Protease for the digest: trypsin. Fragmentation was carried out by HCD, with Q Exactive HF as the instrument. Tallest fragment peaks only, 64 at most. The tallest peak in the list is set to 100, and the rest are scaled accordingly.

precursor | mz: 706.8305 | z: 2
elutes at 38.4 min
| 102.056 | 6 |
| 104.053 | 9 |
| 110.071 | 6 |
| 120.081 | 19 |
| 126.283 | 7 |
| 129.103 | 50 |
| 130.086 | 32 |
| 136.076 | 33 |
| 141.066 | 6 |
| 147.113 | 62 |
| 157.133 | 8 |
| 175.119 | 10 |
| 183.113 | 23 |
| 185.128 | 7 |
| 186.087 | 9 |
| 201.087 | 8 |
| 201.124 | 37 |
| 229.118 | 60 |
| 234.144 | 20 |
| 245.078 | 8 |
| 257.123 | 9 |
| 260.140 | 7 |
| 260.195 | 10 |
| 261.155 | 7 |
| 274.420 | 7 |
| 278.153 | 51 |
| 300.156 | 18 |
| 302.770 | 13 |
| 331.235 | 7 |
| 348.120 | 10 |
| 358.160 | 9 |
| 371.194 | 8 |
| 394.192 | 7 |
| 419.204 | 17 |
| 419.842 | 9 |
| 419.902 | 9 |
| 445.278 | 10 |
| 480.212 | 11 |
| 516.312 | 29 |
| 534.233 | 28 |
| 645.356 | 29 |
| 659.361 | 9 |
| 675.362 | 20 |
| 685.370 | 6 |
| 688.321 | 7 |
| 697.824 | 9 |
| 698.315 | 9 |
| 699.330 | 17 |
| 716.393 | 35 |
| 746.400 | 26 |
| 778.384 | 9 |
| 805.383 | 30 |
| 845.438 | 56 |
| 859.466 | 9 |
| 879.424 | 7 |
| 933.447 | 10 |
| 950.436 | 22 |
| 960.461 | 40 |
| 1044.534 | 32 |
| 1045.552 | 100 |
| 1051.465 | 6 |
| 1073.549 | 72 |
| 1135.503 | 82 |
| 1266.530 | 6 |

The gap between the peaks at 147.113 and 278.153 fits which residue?
The peaks are 131.040 apart, matching methionine (M) with residue mass 131.040.

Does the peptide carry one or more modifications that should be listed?
No.

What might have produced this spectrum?
- RFDDATVQSDMK, probability 0.99

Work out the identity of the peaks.
104.053 -> imm. M, 120.081 -> imm. F, 129.103 -> y1-H2O, 130.086 -> y1-NH3, 147.113 -> y1, 260.140 -> y2-H2O, 278.153 -> y2, 394.192 -> b7-H2O++, 419.204 -> b3, 480.212 -> y4, 534.233 -> b4, 697.824 -> p-H2O++, 698.315 -> p-NH3++, 805.383 -> b7, 879.424 -> y8, 933.447 -> b8, 1135.503 -> b10

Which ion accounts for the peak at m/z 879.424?
m/z 879.424 corresponds to y8, i.e. the last 8 residues (ATVQSDMK), charge 1+.

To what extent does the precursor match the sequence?
Referenced to the computed m/z of 706.8274, the error is +4.4 ppm.

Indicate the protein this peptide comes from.
Heat shock 70 kDa protein cognate 1 (Hsc70-1, P29843), residues 77 to 88; it is shared, with other genes numbering 1.